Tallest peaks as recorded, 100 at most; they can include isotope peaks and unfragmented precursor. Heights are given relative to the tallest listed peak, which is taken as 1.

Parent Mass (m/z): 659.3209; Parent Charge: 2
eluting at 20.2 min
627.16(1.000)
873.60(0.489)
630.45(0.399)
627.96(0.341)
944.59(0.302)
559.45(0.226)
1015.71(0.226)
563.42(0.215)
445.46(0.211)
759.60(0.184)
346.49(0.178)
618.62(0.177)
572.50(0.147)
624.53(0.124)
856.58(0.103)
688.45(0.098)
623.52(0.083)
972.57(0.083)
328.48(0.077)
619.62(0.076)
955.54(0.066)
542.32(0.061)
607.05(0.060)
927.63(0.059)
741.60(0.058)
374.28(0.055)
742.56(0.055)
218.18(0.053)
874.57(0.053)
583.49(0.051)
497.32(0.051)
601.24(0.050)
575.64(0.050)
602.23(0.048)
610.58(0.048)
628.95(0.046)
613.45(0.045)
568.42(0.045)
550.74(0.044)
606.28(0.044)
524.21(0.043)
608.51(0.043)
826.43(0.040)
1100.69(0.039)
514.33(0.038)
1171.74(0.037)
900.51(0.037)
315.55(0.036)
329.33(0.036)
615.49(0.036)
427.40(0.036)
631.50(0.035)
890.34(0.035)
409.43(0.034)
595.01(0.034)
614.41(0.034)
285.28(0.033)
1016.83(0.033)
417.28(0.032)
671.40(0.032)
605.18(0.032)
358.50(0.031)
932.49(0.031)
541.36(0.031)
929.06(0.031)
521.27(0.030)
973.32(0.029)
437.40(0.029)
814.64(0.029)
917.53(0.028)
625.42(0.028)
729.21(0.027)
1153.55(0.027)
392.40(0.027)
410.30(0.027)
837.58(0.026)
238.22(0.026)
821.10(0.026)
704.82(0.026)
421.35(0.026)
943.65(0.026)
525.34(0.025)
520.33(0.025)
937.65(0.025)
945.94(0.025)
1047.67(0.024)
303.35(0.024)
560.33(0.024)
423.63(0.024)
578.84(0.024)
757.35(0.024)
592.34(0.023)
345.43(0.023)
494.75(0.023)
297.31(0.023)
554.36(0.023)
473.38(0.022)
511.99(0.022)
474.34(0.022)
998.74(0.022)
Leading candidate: SSQAANEANVQAK
Reliability: very high, 99%
Not ruled out: none
Modifications: none; Formula: C52H88N18O22; Bond coverage: 9 of 12; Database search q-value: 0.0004; Measured neutral mass: 1316.627 Da; Order not shown by the fragments: A8-V10
Peak identities: 285.28 [b3-H2O], 303.35 [b3], 346.49 [y3], 374.28 [b4], 445.46 [y4 or b5], 559.45 [y5 or b6], 563.42 [y11-H2O(2+)], 572.50 [y11(2+)], 630.45 [y6], 631.50 [y6 13C], 671.40 [b7-NH3], 688.45 [b7], 759.60 [y7], 856.58 [y8-NH3 or b9-NH3], 873.60 [y8], 874.57 [y8 13C], 927.63 [y9-NH3], 944.59 [y9], 955.54 [b10-NH3], 972.57 [b10], 1015.71 [y10], 1016.83 [y10 13C], 1100.69 [b11], 1171.74 [b12]

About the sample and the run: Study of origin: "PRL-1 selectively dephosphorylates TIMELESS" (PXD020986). The material is from Drosophila melanogaster. The protease used was trypsin. The measurements used LTQ Orbitrap Elite as the mass spectrometer and CID for fragmentation. Low-resolution MS/MS; allow 0.5 m/z on fragment masses.